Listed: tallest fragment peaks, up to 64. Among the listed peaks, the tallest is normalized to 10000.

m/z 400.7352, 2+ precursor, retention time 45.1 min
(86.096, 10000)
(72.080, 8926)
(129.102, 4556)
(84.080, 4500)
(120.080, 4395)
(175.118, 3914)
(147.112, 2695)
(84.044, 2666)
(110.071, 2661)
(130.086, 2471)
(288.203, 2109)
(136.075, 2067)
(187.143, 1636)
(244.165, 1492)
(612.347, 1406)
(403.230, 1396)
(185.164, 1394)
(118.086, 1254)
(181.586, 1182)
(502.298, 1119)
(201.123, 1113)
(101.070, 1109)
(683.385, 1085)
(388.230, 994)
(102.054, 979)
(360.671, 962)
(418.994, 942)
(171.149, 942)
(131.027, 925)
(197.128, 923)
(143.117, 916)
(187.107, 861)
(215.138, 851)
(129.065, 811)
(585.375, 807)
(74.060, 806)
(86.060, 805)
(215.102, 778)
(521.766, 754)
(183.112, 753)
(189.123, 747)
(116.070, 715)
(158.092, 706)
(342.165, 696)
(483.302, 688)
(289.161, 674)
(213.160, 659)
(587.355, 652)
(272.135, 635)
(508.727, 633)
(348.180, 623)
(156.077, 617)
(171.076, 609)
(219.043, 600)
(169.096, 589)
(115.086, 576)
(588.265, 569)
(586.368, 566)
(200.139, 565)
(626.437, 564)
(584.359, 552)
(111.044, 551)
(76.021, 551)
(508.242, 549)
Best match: none found
Precursor neutral mass: 799.456 Da

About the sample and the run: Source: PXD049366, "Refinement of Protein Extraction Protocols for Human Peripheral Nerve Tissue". In terms of species, the sample is from Homo sapiens. Recorded for this sample: material: sural nerve tissue, fresh frozen; extract: RIPA buffer then 8 M urea, Bullet Blender; dose: 4700 µg tissue. The proteins had been digested by trypsin. How were the spectra acquired? On Orbitrap Eclipse, using HCD.